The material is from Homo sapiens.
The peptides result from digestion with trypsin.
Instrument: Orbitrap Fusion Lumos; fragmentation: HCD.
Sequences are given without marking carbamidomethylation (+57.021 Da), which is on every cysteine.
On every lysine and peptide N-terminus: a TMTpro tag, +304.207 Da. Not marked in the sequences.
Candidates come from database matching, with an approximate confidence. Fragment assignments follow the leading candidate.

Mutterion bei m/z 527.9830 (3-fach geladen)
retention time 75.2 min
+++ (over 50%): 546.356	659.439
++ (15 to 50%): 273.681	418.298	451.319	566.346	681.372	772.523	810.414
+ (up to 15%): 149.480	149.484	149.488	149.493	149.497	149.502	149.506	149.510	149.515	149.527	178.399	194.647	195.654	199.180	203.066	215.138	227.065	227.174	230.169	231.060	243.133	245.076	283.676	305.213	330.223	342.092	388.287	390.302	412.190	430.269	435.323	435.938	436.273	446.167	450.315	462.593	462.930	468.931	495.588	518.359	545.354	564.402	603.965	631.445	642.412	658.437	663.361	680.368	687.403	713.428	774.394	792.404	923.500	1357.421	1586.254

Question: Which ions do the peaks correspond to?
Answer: y1 = 451.319; y2 = 566.346; y2++ = 283.676; y3 = 681.372; y4 = 810.414; y5 = 923.500; b1 = 418.298; b2 = 546.356; b3 = 659.439; b4 = 772.523; y3-H2O = 663.361; y4-H2O = 792.404; b3-NH3 = 642.412; a1 = 390.302; a2 = 518.359; a3 = 631.445; int LL-CO = 199.180; int DD-CO = 203.066; int LE-CO = 215.138; int ED-H2O = 227.065; int LL = 227.174; int DD = 231.060; int LE = 243.133; int ED = 245.076; tag ion = 305.213

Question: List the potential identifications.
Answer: LQLLEDDK
ID confidence: 99%

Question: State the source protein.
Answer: Poly [ADP-ribose] polymerase 1 (PARP1, P09874), residues 572 to 579.